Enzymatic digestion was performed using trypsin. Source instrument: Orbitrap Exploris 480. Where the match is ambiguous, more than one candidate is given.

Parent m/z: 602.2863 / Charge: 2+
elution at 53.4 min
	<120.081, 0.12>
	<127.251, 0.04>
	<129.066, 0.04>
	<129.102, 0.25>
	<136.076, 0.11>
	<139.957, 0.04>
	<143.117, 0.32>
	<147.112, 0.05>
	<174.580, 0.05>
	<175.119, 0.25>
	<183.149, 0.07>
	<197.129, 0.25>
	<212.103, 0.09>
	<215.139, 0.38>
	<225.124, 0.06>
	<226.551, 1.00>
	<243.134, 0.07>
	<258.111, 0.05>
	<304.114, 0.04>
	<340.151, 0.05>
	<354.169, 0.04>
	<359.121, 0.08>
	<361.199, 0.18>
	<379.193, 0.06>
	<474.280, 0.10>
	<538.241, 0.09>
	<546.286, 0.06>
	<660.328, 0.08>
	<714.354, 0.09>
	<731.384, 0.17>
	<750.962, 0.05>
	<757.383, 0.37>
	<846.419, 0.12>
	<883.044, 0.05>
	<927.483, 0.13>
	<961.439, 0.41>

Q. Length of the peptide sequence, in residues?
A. The peptide is 9 residues long.

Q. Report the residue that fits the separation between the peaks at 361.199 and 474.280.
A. The observed gap, 113.081, agrees with the residue mass of leucine or isoleucine (L/I), 113.084.

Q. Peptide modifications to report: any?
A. Modifications to report: none.

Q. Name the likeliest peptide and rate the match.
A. EIDDQEIWR
Match confidence: near certain, 99%

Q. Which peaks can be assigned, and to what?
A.
175.119: y1
361.199: y2
474.280: y3
731.384: y5
846.419: y6
961.439: y7
243.134: b2
714.354: y5-NH3
225.124: b2-H2O
340.151: b3-H2O
215.139: a2
359.121: internal-DDQ

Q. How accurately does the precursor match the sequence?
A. Calculation gives m/z 602.2857, hence an error of +1.1 ppm.

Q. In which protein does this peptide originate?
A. Ketol-acid reductoisomerase, mitochondrial (DAEQUDRAFT_748757, A0A165TIW1, Daedalea quercina), residues 383 to 391 (other genes whose proteins hold it: 1).